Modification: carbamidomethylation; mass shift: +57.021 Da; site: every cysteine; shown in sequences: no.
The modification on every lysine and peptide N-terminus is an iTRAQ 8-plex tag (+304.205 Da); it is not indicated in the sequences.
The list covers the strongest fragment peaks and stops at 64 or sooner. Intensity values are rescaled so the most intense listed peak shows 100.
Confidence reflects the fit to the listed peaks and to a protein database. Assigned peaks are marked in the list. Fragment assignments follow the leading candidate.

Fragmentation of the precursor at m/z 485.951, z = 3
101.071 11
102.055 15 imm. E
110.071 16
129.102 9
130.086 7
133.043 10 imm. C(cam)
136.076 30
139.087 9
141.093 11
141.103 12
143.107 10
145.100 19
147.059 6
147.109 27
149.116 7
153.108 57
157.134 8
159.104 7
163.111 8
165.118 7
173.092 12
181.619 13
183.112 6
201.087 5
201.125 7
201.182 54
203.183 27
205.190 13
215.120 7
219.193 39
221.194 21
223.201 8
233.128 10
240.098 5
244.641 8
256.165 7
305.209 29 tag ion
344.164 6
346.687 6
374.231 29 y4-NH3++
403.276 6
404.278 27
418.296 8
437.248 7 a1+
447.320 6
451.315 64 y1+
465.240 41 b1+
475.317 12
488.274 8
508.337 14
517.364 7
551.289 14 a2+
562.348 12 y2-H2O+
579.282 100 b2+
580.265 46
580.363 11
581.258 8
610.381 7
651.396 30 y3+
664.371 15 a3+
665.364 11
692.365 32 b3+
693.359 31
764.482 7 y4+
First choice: CNLLAEK
How sure: near certain, 99%
Other possibilities: none in contention
Modifications: only the fixed ones
Elemental formula: C49[13C]14H110N16[15N]2O18S
Monoisotopic mass: 1454.8377 Da
Share of listed intensity explained: 36%
Bond coverage: 5 of 6
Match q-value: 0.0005
Order taken from the database: A5-E6

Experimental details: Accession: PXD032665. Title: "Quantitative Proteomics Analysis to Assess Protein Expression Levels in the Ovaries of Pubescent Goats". The biological source of the sample is Capra hircus. Ovarian proteins extracted, trypsin digested, iTRAQ labelled and pooled; Easy-nLC 1200 C18 nano-LC (60 min gradient) coupled to Orbitrap Exploris 480, nano-ESI positive, data-dependent acquisition with HCD. Sample details: strain: Anhui white goat; material: ovary; itraq mix: prepubertal and pubertal ovaries. Digestion enzyme: trypsin.